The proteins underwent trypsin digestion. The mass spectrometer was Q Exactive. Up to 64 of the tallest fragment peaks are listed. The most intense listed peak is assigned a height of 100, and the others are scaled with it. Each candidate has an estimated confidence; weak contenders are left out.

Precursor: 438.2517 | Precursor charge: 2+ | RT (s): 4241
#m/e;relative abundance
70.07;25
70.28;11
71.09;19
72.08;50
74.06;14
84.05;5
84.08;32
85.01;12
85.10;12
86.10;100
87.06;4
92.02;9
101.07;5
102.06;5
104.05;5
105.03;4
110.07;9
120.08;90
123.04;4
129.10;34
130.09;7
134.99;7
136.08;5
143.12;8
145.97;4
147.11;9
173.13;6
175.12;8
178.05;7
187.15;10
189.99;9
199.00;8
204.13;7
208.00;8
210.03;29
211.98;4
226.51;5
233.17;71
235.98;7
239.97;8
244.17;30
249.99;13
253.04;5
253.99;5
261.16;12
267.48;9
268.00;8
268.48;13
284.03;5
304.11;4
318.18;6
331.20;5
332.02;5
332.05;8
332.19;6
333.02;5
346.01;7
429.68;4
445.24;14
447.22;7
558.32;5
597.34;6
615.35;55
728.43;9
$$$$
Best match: FLGLGGSPK (prob. 98%)
PTMs: none
Chemical formula: C41H66N10O11
Monoisotopic mass: 874.4913 Da
Bonds covered: 7 of 8
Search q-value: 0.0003
Residues the ladder does not order: none
Ion assignments:
70.07  imm. P
84.08  imm. K-NH3
86.10  imm. L/I
120.08  imm. F
129.10  y1-H2O
130.09  y1-NH3
147.11  y1
233.17  a2
244.17  y2
261.16  b2
318.18  b3
331.20  y3
445.24  y5
558.32  y6
597.34  y7-H2O
615.35  y7
728.43  y8